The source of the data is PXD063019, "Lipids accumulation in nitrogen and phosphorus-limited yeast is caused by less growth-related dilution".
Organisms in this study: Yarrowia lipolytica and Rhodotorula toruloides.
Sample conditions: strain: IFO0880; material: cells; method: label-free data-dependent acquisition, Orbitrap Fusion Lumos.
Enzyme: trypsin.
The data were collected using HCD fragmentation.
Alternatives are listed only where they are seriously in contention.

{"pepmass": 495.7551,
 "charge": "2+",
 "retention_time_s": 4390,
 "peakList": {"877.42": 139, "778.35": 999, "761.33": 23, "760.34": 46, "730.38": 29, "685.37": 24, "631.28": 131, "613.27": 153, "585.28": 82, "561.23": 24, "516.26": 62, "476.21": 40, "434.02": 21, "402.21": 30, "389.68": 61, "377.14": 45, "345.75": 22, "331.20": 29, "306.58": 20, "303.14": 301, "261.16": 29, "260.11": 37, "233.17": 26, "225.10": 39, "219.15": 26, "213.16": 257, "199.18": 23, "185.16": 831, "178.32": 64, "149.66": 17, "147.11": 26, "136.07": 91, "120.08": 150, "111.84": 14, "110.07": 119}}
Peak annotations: 303.14 [y2 +HF], 402.21 [y3 +V], 516.26 [y4 +N], 631.28 [y5 +D], 778.35 [y6 +F], 389.68 [y6++], 877.42 [y7 +V], 213.16 [b2 +LV], 613.27 [y5-H2O], 760.34 [y6-H2O], 761.33 [y6-NH3], 185.16 [a2], 377.14 [int(FDN)], 476.21 [int(VFDN)], 110.07 [immonium H], 120.08 [immonium F]
Likeliest peptide: LVFDNVHF
Probability: 0.99
Lower-ranked matches: none
Modifications: none | Formula: C48H67N11O12 | Theoretical neutral mass: 989.4971 Da | Precursor error: -1.4 ppm | Intensity explained: 84% | Bonds covered: 6 of 7 | Neutral mass: 989.496 Da | Cleavage: one end was not made by the enzyme | Stretches of unproven order: H7-F8